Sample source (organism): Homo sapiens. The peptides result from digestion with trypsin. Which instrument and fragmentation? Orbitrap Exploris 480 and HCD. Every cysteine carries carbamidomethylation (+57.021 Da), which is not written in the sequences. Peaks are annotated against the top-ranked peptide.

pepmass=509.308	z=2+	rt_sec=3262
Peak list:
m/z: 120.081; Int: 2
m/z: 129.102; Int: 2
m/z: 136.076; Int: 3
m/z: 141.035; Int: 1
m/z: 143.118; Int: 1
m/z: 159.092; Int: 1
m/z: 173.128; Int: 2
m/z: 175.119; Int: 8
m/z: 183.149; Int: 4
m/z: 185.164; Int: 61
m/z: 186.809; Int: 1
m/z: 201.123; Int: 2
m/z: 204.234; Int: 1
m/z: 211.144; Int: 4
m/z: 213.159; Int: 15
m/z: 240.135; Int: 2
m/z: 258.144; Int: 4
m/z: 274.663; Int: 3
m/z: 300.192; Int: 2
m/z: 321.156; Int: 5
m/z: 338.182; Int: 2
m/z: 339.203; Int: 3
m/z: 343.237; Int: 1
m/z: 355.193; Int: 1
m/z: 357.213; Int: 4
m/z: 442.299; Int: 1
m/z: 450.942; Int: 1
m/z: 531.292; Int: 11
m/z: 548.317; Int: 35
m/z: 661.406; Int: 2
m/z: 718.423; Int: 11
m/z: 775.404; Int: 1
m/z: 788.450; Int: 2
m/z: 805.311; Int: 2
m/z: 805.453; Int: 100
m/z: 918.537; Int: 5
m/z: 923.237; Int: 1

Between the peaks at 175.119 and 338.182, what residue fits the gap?
The gap is 163.063, which matches tyrosine (Y), residue mass 163.063.

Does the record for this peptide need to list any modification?
No modification to report.

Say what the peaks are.
136.076 = imm Y, 173.128 = int. IS-28, 175.119 = y1, 183.149 = int. IP-28, 185.164 = a2, 201.123 = int. IS, 211.144 = int. IP, 213.159 = b2, 240.135 = int. ISG-18, 258.144 = int. ISG, 274.663 = y4^2+, 300.192 = b3, 321.156 = y2-17, 338.182 = y2, 339.203 = b4-18, 357.213 = b4, 531.292 = y4-17, 548.317 = y4, 661.406 = y5, 718.423 = y6, 805.453 = y7, 918.537 = y8

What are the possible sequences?
- VISGIPIYR: high

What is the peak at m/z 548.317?
The signal at m/z 548.317 is annotated y4: the last 4 residues (PIYR), charge 1+.

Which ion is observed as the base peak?
Identity of m/z 805.453: y7 - the last 7 residues (SGIPIYR), charge 1+.

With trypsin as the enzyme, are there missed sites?
Zero missed sites.